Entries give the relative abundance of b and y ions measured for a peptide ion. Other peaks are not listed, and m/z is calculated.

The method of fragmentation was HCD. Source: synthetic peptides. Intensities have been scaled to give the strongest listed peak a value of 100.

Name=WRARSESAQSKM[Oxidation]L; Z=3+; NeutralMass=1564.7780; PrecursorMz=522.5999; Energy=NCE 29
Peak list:
    132.102 ... 1 <y1>
    279.137 ... 14 <y2>
    285.667 ... 1 <b4^2>
    393.704 ... 3 <b6^2>
    407.232 ... 1 <y3>
    437.220 ... 1 <b7^2>
    472.738 ... 1 <b8^2>
    494.264 ... 2 <y4>
    536.768 ... 7 <b9^2>
    580.284 ... 9 <b10^2>
    612.306 ... 1 <y11^2>
    644.331 ... 100 <b11^2>
    717.849 ... 2 <b12^2>
    780.392 ... 1 <y7>

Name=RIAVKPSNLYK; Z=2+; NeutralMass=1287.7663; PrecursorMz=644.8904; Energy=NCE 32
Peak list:
    147.113 ... 54 <y1>
    270.192 ... 9 <b2>
    310.176 ... 89 <y2>
    341.230 ... 13 <b3>
    376.742 ... 4 <b7^2>
    423.260 ... 25 <y3>
    425.245 ... 38 <y7^2>
    433.764 ... 12 <b8^2>
    440.298 ... 73 <b4>
    490.306 ... 65 <b9^2>
    537.303 ... 11 <y4>
    566.840 ... 17 <y10^2>
    568.393 ... 100 <b5>
    571.838 ... 69 <b10^2>
    624.335 ... 6 <y5>
    665.446 ... 4 <b6>
    721.388 ... 48 <y6>
    752.478 ... 9 <b7>
    849.483 ... 19 <y7>
    866.521 ... 32 <b8>
    979.605 ... 46 <b9>
    1019.588 ... 8 <y9>
    1132.672 ... 12 <y10>
    1142.668 ... 28 <b10>

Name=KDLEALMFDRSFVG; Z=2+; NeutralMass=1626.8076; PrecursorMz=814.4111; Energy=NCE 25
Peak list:
    175.108 ... 5 <y2>
    244.129 ... 16 <b2>
    357.213 ... 12 <b3>
    486.256 ... 13 <b4>
    557.293 ... 17 <b5>
    565.309 ... 14 <y5>
    610.311 ... 2 <b10^2>
    636.308 ... 1 <y11^2>
    653.827 ... 8 <b11^2>
    670.377 ... 24 <b6>
    680.336 ... 11 <y6>
    727.361 ... 54 <b12^2>
    776.895 ... 100 <b13^2>
    801.417 ... 17 <b7>
    827.405 ... 33 <y7>
    948.486 ... 5 <b8>
    958.445 ... 44 <y8>
    1063.513 ... 8 <b9>
    1071.529 ... 27 <y9>
    1142.566 ... 27 <y10>
    1271.609 ... 12 <y11>
    1384.693 ... 6 <y12>
    1499.720 ... 10 <y13>

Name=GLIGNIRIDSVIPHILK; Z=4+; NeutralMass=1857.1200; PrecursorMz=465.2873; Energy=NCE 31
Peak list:
    147.113 ... 10 <y1>
    171.113 ... 23 <b2>
    255.674 ... 3 <y4^2>
    260.197 ... 6 <y2>
    284.197 ... 2 <b3>
    304.200 ... 24 <y5^2>
    360.742 ... 3 <y6^2>
    373.281 ... 13 <y3>
    510.340 ... 13 <y4>
    525.651 ... 2 <y14^3>
    607.393 ... 100 <y5>
    645.898 ... 3 <y11^2>
    702.440 ... 5 <y12^2>
    720.477 ... 12 <y6>
    724.446 ... 1 <b7>
    759.462 ... 8 <y13^2>
    787.972 ... 44 <y14^2>
    906.577 ... 2 <y8>
    1021.604 ... 1 <y9>

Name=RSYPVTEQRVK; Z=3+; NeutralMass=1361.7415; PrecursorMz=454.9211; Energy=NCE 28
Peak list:
    147.113 ... 3 <y1>
    204.106 ... 1 <b3^2>
    244.140 ... 1 <b2>
    246.181 ... 1 <y2>
    252.632 ... 23 <b4^2>
    265.674 ... 4 <y4^2>
    302.166 ... 1 <b5^2>
    330.195 ... 3 <y5^2>
    352.690 ... 4 <b6^2>
    380.719 ... 16 <y6^2>
    402.282 ... 3 <y3>
    407.204 ... 100 <b3>
    417.211 ... 1 <b7^2>
    430.253 ... 1 <y7^2>
    478.780 ... 2 <y8^2>
    504.257 ... 2 <b4>
    530.341 ... 19 <y4>
    559.291 ... 8 <b9^2>
    603.325 ... 25 <b5>
    603.828 ... 1 <y10^2>
    608.825 ... 4 <b10^2>
    659.383 ... 21 <y5>
    704.373 ... 4 <b6>
    760.431 ... 50 <y6>
    833.415 ... 2 <b7>
    859.500 ... 3 <y7>
    956.552 ... 1 <y8>
    961.474 ... 1 <b8>

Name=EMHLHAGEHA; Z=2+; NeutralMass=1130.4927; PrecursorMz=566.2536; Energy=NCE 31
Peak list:
    227.114 ... 52 <y2>
    261.090 ... 3 <b2>
    311.141 ... 2 <y6^2>
    356.156 ... 5 <y3>
    367.683 ... 3 <y7^2>
    388.679 ... 1 <b7^2>
    398.149 ... 79 <b3>
    413.178 ... 30 <y4>
    436.212 ... 83 <y8^2>
    453.200 ... 4 <b8^2>
    484.215 ... 48 <y5>
    501.732 ... 21 <y9^2>
    511.233 ... 20 <b4>
    521.730 ... 41 <b9^2>
    621.274 ... 100 <y6>
    648.292 ... 11 <b5>
    719.329 ... 9 <b6>
    734.358 ... 51 <y7>
    776.351 ... 7 <b7>
    871.417 ... 22 <y8>
    905.393 ... 31 <b8>